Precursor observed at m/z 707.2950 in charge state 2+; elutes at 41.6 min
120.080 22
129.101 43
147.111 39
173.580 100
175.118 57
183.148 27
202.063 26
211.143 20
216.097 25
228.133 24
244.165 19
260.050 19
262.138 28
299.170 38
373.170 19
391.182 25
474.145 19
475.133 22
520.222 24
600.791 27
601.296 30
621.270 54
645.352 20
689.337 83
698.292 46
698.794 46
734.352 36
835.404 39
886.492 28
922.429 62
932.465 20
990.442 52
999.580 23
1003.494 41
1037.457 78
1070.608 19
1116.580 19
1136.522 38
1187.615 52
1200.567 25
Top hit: QC[+45.9877]VDSTLTEEDK
Match confidence: 0.99
Modifications: methylthio (MMTS) blocking on C2
Theoretical neutral mass: 1412.5799 Da
Mass error: -3.2 ppm
Bond coverage: 10 of 11
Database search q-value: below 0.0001
Stretches of unproven order: Q1-C2
Assigned peaks: y1-H2O at 129.101, y1 at 147.111, b2-H2O at 260.050, y2 at 262.138, y3-H2O at 373.170, y3 at 391.182, b4-H2O at 474.145, b4-NH3 at 475.133, y4 at 520.222, y5 at 621.270, prec-H2O(2+) at 698.292, prec-H2O(2+) iso1 at 698.794, y6 at 734.352, y7 at 835.404, y8 at 922.429, y9 at 1037.457, y10 at 1136.522
Likely also present: SQQALLQGQLAEK, 2+, precursor 707.39. Ions: b2 at 216.097, y6 at 645.352, y8 at 886.492, y9 at 999.580, y10 at 1070.608

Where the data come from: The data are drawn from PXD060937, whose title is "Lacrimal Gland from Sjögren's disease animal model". The sample originates from Mus musculus. Experimental condition: material: lacrimal gland; strain: NOR/LtJ (NOD-derived); health: Sjögren's disease model (dry eye); time: 38 weeks of age; extract: urea lysate, S-Trap tryptic digest. The proteins were cleaved with trypsin. The instrument was Orbitrap Fusion ETD, and the fragmentation method was HCD.